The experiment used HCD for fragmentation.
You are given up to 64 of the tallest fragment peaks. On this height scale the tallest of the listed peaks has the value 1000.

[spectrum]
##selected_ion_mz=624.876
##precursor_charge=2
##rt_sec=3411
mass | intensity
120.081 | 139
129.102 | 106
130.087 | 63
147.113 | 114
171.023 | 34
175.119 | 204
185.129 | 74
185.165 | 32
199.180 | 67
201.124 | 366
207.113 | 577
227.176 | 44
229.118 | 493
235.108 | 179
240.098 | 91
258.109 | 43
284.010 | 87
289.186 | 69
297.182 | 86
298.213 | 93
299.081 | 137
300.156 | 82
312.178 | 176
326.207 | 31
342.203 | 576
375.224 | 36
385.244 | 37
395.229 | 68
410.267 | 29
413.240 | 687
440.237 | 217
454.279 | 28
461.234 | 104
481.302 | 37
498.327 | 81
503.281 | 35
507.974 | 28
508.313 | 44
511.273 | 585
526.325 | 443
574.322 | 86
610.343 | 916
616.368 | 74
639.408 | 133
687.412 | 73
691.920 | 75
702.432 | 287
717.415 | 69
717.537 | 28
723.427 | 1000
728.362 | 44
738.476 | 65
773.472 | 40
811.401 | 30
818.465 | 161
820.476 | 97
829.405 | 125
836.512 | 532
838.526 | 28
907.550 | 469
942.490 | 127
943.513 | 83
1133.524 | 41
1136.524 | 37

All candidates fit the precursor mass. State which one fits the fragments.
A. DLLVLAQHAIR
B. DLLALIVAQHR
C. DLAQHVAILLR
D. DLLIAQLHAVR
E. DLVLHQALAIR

DLLALIVAQHR, labeled B. Matched b and y ions per candidate: 5 for A, 15 for B, 3 for C, 7 for D and 2 for E.

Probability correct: 99%
Fragment ions: 723.427 y6+, 610.343 y5+, 413.240 b4+, 511.273 y4+, 342.203 b3+, 836.512 y7+, 229.118 b2+, 907.550 y8+, 526.325 b5+, 201.124 a2+, 440.237 y3+, 175.119 y1+, 312.178 y2+, 639.408 b6+, 298.213 internal LLA, 498.327 a5+, 185.129 internal LA, 616.368 parent-NH3++, 395.229 b4-H2O+, 199.180 internal LL-CO, 738.476 b7+, 227.176 internal LL, 508.313 b5-H2O+, 385.244 a4+, 454.279 y8++